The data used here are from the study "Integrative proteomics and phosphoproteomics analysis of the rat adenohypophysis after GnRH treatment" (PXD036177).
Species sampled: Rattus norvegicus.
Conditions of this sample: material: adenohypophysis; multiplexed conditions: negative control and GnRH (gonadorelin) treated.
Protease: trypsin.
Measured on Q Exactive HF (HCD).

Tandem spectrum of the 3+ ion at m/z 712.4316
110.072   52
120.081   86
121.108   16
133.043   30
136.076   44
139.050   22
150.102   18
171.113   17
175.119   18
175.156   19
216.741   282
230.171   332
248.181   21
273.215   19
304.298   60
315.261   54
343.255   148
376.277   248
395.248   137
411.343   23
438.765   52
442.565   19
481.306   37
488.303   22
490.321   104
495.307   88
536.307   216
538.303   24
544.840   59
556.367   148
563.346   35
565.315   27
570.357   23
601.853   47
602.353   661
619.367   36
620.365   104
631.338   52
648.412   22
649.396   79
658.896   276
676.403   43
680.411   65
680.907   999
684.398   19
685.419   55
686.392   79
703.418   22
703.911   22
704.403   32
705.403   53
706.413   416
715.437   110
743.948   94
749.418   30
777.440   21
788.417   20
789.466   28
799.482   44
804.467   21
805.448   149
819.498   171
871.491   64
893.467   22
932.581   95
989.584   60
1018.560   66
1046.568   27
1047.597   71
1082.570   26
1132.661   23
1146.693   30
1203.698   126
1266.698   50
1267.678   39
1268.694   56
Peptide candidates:
1. (+229.16)-SK(+229.16)DSLVDIIGIC(+57.02)K(+229.16) - 99%
Modified residues: a TMT 6/10/11-plex tag on the N-terminus, a TMT 6/10/11-plex tag on K2, carbamidomethylation on C12 and a TMT 6/10/11-plex tag on K13 | Chemical formula: C86[13C]12H170N19[15N]3O27S | Calculated mass: 2134.2640 Da | Error: +4.2 ppm | Intensity explained: 46% | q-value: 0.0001 | From protein: Replication protein A subunit (Rpa1, Q7TP21) | Precursor neutral mass: 2134.273 Da
Assigned peaks: 602.353 = b7²⁺ | 706.413 = y4 | 230.171 = whole tag | 658.896 = b8²⁺ | 376.277 = y1 | 536.307 = y2 | 819.498 = y5 | 395.248 = b3²⁺ | 1203.698 = b7 | 715.437 = b9²⁺ | 932.581 = y6 | 743.948 = b10²⁺ | 495.307 = b5²⁺ | 649.396 = y3 | 544.840 = b6²⁺ | 438.765 = b4²⁺ | 133.043 = imm C(cam) | 171.113 = int(IG)